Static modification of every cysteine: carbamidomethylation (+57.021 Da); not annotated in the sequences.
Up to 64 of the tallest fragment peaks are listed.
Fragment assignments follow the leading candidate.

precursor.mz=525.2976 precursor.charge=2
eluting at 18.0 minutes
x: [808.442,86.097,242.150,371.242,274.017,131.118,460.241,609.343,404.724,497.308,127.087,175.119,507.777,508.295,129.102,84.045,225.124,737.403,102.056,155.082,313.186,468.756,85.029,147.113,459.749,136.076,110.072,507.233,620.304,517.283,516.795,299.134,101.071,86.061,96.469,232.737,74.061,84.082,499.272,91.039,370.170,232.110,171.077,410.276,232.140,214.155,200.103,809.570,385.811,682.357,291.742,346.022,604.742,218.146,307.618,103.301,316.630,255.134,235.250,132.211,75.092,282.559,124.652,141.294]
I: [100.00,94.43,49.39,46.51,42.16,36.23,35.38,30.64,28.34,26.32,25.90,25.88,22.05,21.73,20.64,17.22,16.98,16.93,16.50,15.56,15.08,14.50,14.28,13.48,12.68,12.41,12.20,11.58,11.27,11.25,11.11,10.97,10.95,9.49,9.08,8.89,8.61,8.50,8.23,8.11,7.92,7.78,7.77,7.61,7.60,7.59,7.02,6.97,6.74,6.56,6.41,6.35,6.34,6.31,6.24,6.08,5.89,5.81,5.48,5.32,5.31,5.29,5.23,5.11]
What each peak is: y1 +R 175.119 | y3 +PV 371.242 | y4 +H 508.295 | y5 +T 609.343 | y6 +Q 737.403 | y7 +A 808.442 | y7^2 404.724 | y8^2 +Q 468.756 | b2 +LQ 242.150 | b3 +A 313.186 | y8-H2O^2 459.749 | y8-NH3^2 460.241 | b2-NH3 225.124 | a2 214.155 | internal QA 200.103 | Imm-T 74.061 | Imm-Q-NH3 84.045 | Imm-L/I 86.097 | Imm-Q 101.071 | Imm-H 110.072
Best candidate: LQAQTHPVR [0.99]
Modified residues: none | Formula: C45H76N16O13 | Monoisotopic mass: 1048.5778 Da | Mass error: +2.7 ppm | Explained intensity: 54% | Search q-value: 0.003 | Observed mass: 1048.581 Da | Order not fixed by the main ion series: P7-V8

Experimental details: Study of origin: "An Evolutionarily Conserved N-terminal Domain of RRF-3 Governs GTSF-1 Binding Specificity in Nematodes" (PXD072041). Organisms in this study: Caenorhabditis briggsae and Pristionchus pacificus. Conditions of this sample: material: whole animals (gravid adults); genotype: wild type; treatment: IgG control (rabbit IgG); time: adult; extract: immunoprecipitation. Cleavage enzyme: trypsin. Fragmentation: HCD; instrument: Q Exactive Plus.